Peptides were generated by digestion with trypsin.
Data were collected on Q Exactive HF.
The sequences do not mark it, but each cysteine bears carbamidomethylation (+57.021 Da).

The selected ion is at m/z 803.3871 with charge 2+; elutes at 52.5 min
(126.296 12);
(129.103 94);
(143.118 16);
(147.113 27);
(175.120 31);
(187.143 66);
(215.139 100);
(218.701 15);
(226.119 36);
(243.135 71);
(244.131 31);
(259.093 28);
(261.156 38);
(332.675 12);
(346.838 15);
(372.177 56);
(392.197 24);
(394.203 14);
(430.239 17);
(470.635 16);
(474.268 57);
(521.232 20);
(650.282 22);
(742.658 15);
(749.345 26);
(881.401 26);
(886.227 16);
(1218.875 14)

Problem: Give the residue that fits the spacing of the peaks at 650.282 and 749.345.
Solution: The peaks are 99.063 apart, matching valine (V) with residue mass 99.068.

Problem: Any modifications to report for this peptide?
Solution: No, none to report.

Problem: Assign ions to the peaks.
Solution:
* 147.113 = y1 +K
* 261.156 = y2 +N
* 392.197 = y3 +M
* 650.282 = y5 +EE
* 749.345 = y6 +V
* 243.135 = b2 +IE
* 372.177 = b3 +E
* 129.103 = y1-H2O
* 244.131 = y2-NH3
* 215.139 = a2
* 259.093 = int. EE

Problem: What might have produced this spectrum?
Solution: IEELDKEVEEMNK
Probability: 0.99

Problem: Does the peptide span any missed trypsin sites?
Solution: The missed-cleavage count is 1, with no cut after K6.

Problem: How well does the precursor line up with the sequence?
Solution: Against the calculated m/z of 803.3875, the error is -0.4 ppm.

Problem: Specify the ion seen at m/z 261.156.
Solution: The peak at m/z 261.156 comes from y2, that is, the last 2 residues (NK), charge 1+.

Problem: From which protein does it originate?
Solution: 1-acyl-sn-glycerol-3-phosphate acyltransferase (plsC, B4F2J1, Proteus mirabilis), residues 229 to 241.